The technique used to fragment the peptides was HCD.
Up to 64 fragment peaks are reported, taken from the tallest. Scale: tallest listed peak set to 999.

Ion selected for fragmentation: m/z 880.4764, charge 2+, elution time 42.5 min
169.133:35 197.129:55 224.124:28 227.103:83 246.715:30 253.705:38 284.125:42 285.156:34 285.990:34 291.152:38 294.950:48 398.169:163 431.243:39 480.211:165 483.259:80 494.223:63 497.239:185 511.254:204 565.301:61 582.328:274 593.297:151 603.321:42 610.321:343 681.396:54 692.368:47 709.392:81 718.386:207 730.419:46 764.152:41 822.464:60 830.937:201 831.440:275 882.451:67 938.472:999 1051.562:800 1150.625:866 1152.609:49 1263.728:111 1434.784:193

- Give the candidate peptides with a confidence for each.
  1) VPEGNIVIGYSISQQR, probability 0.99

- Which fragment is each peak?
  169.133	a2
197.129	b2
227.103	internal PE
284.125	internal PEG
285.156	internal GNI
398.169	internal PEGN
431.243	y3
480.211	b5-NH3
497.239	b5
511.254	internal PEGNI
582.328	a6
593.297	b6-NH3
610.321	b6
681.396	a7
692.368	b7-NH3
709.392	b7
718.386	y6
822.464	b8
830.937	y15^2
831.440	y15^2 M+1
938.472	y8
1051.562	y9
1150.625	y10
1263.728	y11
1434.784	y13